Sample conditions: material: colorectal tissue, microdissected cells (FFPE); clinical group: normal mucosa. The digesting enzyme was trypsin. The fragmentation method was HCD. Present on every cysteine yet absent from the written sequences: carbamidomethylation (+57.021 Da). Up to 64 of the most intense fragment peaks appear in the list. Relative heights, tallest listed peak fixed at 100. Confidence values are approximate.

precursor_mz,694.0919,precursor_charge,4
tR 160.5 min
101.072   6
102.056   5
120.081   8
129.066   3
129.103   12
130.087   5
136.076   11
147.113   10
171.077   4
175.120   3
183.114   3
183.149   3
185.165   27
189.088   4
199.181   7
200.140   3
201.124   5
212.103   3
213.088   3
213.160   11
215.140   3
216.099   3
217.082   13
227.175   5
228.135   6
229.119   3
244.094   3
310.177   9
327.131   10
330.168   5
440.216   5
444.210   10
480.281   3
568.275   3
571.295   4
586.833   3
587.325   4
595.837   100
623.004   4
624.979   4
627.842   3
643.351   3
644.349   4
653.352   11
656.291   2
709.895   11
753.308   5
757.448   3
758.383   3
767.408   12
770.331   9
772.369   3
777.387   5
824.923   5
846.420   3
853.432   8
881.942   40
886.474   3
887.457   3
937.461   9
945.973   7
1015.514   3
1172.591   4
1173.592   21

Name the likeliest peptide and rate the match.
TDLNPDNLQGGDDLDPNYVLSSRVR (prob. 99%)

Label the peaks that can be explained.
Imm-Q	101.072
Imm-Y	136.076
y1	175.120
internal LS-H2O	183.114
internal VL-CO	185.165
a2	189.088
internal LN-CO	200.140
internal LS	201.124
internal NP	212.103
internal PD	213.088
internal VL	213.160
b2	217.082
internal LN	228.135
internal DL	229.119
internal NPD	327.131
b3	330.168
internal DLNP	440.216
b4	444.210
internal PDNLQ	568.275
y10-H2O^2+	586.833
y5-NH3	587.325
y10^2+	595.837
y11-H2O^2+	644.349
y11^2+	653.352
b6	656.291
y12^2+	709.895
b7-NH3	753.308
y13^2+	767.408
b7	770.331
y21^3+	777.387
y14^2+	824.923
y15^2+	853.432
y16^2+	881.942
y17-NH3^2+	937.461
y17^2+	945.973

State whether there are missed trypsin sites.
1 in total, after R23.

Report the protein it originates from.
Creatine kinase B-type (CKB, P12277), residues 108 to 132.

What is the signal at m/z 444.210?
Peak m/z 444.210 -> b4: the first 4 residues (TDLN), charge 1+.

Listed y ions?
y1, y10, y11, y12, y13, y14, y15, y16, y17 and y21.